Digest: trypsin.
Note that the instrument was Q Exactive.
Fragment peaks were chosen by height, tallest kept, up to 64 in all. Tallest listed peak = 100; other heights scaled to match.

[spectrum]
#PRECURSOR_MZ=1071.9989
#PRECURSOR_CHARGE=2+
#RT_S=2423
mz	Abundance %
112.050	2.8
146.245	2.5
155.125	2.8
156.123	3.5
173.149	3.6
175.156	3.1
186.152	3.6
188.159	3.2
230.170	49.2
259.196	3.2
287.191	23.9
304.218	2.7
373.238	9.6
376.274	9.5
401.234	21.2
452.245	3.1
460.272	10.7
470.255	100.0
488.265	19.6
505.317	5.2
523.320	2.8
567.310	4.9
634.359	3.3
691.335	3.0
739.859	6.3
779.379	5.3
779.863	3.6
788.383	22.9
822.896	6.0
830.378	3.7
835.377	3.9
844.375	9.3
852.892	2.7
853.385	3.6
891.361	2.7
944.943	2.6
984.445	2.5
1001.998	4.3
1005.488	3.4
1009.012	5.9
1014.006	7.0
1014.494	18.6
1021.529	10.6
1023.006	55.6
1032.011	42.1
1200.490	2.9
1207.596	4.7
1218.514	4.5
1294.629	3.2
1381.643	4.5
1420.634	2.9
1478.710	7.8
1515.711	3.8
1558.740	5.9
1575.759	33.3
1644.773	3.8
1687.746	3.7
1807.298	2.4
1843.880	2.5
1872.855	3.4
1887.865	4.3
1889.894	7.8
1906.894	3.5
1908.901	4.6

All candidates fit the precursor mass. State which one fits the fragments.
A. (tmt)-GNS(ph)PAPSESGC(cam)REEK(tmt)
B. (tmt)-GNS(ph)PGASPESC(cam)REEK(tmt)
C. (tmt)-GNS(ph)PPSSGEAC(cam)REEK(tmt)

Final answer: C, (tmt)-GNS(ph)PPSSGEAC(cam)REEK(tmt).

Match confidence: confident, 99%
Peak identities: 470.255 [b3-98], 1023.006 [p-98^2], 230.170 [tag ion], 1575.759 [y12], 287.191 [b1], 788.383 [y12^2], 401.234 [b2], 1021.529 [y6], 373.238 [a2], 376.274 [y1], 1478.710 [y11], 739.859 [y11^2], 822.896 [y13-98^2], 1558.740 [y12-17], 779.379 [y12-18^2], 505.317 [y2], 567.310 [b4-98], 1207.596 [y8], 1381.643 [y10], 835.377 [b14-98^2], 1644.773 [y13-98], 779.863 [y12-17^2], 634.359 [y3], 259.196 [a1], 1294.629 [y9], 691.335 [y10^2]